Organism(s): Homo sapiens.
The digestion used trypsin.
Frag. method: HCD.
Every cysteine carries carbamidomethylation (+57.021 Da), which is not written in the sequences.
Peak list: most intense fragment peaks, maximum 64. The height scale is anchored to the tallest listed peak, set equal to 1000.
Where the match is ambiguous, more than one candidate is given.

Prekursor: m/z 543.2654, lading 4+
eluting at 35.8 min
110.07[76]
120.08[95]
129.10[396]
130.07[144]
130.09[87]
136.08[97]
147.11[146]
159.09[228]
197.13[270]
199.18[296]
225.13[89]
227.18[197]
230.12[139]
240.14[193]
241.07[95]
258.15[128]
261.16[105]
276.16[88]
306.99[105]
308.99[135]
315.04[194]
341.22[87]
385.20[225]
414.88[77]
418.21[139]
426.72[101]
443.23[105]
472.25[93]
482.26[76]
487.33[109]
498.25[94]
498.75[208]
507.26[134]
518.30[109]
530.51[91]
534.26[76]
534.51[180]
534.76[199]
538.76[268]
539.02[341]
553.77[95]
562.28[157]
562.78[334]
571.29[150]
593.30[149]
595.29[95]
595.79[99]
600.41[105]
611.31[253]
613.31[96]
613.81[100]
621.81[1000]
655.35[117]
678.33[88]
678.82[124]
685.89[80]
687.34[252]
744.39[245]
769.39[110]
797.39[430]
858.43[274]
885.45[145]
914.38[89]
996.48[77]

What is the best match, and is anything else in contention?
[Gln->pyro-Glu]-QLEKEWMTQQTEHNKEK
Confidence: confident

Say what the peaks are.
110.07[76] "imm H"
120.08[95] "unknown"
129.10[396] "y1-H2O+"
130.07[144] "y2-NH3++"
130.09[87] "y1-NH3+"
136.08[97] "unknown"
147.11[146] "y1+"
159.09[228] "imm W"
197.13[270] "a2+"
199.18[296] "unknown"
225.13[89] "b2+"
227.18[197] "unknown"
230.12[139] "internal TQ"
240.14[193] "unknown"
241.07[95] "unknown"
258.15[128] "y2-H2O+"
261.16[105] "unknown"
276.16[88] "y2+"
306.99[105] "unknown"
308.99[135] "unknown"
315.04[194] "unknown"
341.22[87] "unknown"
385.20[225] "unknown"
414.88[77] "y10+++"
418.21[139] "unknown"
426.72[101] "unknown"
443.23[105] "y7++"
472.25[93] "unknown"
482.26[76] "b4+"
487.33[109] "unknown"
498.25[94] "y8-H2O++"
498.75[208] "y8-NH3++"
507.26[134] "y8++"
518.30[109] "y4+"
530.51[91] "unknown"
534.26[76] "unknown"
534.51[180] "unknown"
534.76[199] "unknown"
538.76[268] "p-H2O++++"
539.02[341] "p-NH3++++"
553.77[95] "unknown"
562.28[157] "y9-H2O++"
562.78[334] "y9-NH3++"
571.29[150] "y9++"
593.30[149] "b5-H2O+"
595.29[95] "unknown"
595.79[99] "unknown"
600.41[105] "unknown"
611.31[253] "b5+"
613.31[96] "y10-NH3++"
613.81[100] "y10-NH3++ isotope"
621.81[1000] "y10++"
655.35[117] "y5+"
678.33[88] "y11-H2O++"
678.82[124] "y11-NH3++"
685.89[80] "unknown"
687.34[252] "y11++"
744.39[245] "unknown"
769.39[110] "a6+"
797.39[430] "b6+"
858.43[274] "unknown"
885.45[145] "y7+"
914.38[89] "unknown"
996.48[77] "y8-NH3+"

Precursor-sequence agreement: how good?
The calculated m/z equals 543.2613; accordingly, the error equals +7.6 ppm.

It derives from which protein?
ATP-dependent RNA helicase SUPV3L1, mitochondrial (SUPV3L1, Q8IYB8), residues 750 to 766.

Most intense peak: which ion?
At m/z 621.81 the ion is y10++, which denotes the last 10 residues (TQQTEHNKEK), charge 2+.

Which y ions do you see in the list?
y1, y2, y4, y5, y7, y8, y9, y10 and y11.